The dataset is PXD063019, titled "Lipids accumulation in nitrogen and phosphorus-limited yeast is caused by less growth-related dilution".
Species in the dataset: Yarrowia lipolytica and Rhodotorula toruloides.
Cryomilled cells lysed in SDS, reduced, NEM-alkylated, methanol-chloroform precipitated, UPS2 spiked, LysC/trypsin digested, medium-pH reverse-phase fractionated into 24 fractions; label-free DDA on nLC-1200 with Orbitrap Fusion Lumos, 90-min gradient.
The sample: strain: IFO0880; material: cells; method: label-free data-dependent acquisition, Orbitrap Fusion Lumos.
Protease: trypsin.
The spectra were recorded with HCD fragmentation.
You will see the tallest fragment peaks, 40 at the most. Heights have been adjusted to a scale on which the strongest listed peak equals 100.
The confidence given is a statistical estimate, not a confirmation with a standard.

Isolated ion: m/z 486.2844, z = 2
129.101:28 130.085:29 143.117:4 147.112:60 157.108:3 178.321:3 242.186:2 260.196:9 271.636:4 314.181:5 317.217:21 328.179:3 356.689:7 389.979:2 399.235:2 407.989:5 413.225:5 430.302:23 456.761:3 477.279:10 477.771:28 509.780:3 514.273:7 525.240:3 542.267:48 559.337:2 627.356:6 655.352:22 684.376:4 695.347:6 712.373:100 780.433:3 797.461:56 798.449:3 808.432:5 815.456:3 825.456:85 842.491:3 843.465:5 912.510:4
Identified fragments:
y1 +K	147.112
y2 +I	260.196
y3 +G	317.217
y4 +I	430.302
y7 +QQE	815.456
b3 +RQQ	413.225
b4 +E	542.267
b4^2+	271.636
b5 +I	655.352
b5^2+	328.179
b6 +G	712.373
b6^2+	356.689
b7 +I	825.456
y1-18	129.101
y1-17	130.085
y2-18	242.186
b4-17	525.240
b6-17	695.347
b7-17	808.432
a4	514.273
a5	627.356
a6	684.376
a7	797.461
parent-18^2+	477.279
parent-17^2+	477.771
Candidate sequences: {"RQQEIGIK": "toss-up, 50%", "RQQELGIK": "toss-up, 50%"}
The I/L forms fit the peaks equally well.
Observed mass: 970.554 Da